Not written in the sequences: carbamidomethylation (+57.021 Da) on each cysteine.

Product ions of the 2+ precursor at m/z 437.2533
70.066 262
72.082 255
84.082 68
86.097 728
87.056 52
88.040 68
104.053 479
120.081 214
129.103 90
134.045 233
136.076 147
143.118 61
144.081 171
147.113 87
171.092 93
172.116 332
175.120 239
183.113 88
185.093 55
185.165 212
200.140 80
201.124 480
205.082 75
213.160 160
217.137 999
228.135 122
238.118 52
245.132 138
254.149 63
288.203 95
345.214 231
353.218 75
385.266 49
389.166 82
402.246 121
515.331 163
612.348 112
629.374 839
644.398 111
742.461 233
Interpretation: MLNINLR
Probability: 0.99
Modified residues: none
Chemical formula: C37H68N12O10S
Precursor error: +2.1 ppm
Matched intensity: 54%
Backbone bonds with an ion: 6 of 6
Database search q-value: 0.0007
Organism: Sordaria macrospora
Measured neutral mass: 872.492 Da
Order not fixed by the main ion series: none
Ions assigned:
70.066 262 ?
72.082 255 ?
84.082 68 ?
86.097 728 imm(L/I)
87.056 52 imm(N)
88.040 68 ?
104.053 479 imm(M)
120.081 214 ?
129.103 90 ?
134.045 233 ?
136.076 147 ?
143.118 61 ?
144.081 171 ?
147.113 87 ?
171.092 93 ?
172.116 332 ?
175.120 239 y1
183.113 88 ?
185.093 55 ?
185.165 212 ?
200.140 80 LN-CO internal
201.124 480 ?
205.082 75 ?
213.160 160 ?
217.137 999 a2
228.135 122 LN internal
238.118 52 ?
245.132 138 b2
254.149 63 ?
288.203 95 y2
345.214 231 ?
353.218 75 ?
385.266 49 ?
389.166 82 ?
402.246 121 y3
515.331 163 y4
612.348 112 y5-NH3
629.374 839 y5
644.398 111 ?
742.461 233 y6

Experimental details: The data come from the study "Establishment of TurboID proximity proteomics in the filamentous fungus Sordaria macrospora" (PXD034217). In terms of species, the sample is from Sordaria macrospora. Experimental condition: material: mycelium; medium: Sordaria Westergaard's medium with 50 nM biotin and 40 mg/L arginine; time: 4 days growth; treatment: biotin boost 10 µM, 30 min; extract: biotin affinity purification (Strep-Tactin). The proteins were cleaved with trypsin. Measurements were performed with Q Exactive HF as the instrument. Fragment m/z values are singly charged equivalents where a charge could be assigned, and as recorded otherwise.